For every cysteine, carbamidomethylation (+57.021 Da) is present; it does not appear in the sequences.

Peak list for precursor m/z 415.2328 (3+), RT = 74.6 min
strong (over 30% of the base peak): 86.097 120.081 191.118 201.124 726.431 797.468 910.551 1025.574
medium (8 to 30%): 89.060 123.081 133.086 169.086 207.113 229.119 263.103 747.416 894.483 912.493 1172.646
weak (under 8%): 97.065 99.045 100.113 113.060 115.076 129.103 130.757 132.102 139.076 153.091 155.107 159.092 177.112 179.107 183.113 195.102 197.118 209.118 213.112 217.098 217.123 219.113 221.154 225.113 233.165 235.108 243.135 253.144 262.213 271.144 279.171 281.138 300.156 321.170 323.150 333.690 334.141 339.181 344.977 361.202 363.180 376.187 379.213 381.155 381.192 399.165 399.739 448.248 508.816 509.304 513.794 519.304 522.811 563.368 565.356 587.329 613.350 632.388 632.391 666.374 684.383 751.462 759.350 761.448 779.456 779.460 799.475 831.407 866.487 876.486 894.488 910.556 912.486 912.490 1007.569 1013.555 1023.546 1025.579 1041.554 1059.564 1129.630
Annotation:
132.102 → y1+ +L
279.171 → y2+ +F
563.368 → y4+ +RK
726.431 → y5+ +Y
797.468 → y6+ +A
910.551 → y7+ +L
1025.579 → y8+ +D
1172.646 → y9+ +F
219.113 → b2+ +AF
334.141 → b3+ +D
1007.569 → y8-H2O+
191.118 → a2+
201.124 → int. DL-CO
207.113 → int. AY-CO
229.119 → int. DL
235.108 → int. AY
263.103 → int. FD
300.156 → int. DLA
376.187 → int. FDL
519.304 → int. AYRK
86.097 → immonium L/I
120.081 → immonium F
ID: AFDLAYRKFL (99%)
Modified residues: none
Formula: C61H90N14O14
Theoretical neutral mass: 1242.6761 Da
Mass error: +0.4 ppm
Matched intensity: 59%
Bond coverage: 8 of 9
From protein: PTB domain-containing engulfment adapter protein 1 (GULP1, Q9UBP9)
Protein's organism: Homo sapiens
Neutral mass: 1242.677 Da
Order not fixed by the main ion series: R7-K8

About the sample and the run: Organism of origin: Homo sapiens. Digestion protocol: none (no protease). Which instrument? Q Exactive HF.